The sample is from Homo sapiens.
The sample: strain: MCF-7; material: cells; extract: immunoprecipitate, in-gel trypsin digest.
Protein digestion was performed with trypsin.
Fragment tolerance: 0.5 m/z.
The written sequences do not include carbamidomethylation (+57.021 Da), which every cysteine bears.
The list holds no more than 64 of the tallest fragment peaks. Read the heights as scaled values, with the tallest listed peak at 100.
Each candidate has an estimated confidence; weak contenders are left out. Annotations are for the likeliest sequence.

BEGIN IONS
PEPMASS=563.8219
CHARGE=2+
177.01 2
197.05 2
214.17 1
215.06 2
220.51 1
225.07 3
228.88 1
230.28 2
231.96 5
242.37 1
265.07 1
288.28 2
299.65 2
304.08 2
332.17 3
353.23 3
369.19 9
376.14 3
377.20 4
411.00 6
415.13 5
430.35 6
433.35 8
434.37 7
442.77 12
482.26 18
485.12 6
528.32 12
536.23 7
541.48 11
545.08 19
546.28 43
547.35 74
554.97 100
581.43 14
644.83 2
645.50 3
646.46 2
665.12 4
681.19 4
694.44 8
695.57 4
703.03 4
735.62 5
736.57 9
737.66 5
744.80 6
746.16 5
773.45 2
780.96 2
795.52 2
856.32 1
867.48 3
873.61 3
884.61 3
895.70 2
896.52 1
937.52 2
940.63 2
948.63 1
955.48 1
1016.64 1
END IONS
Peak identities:
231.96,y_2 +GR
369.19,b_4
867.48,a_8
482.26,y_4 or b_5
554.97,p-18(2+)
Call: LTPGLYHLGR
Conf.: 0.90
Molecular formula: C52H83N15O13 | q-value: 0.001 | Source protein: Transient receptor potential cation channel subfamily M member 4 (TRPM4, Q8TD43) | Species: Homo sapiens | Observed mass: 1125.629 Da | Residues whose order the peaks leave open: L1-G4, L5-L8, G9-R10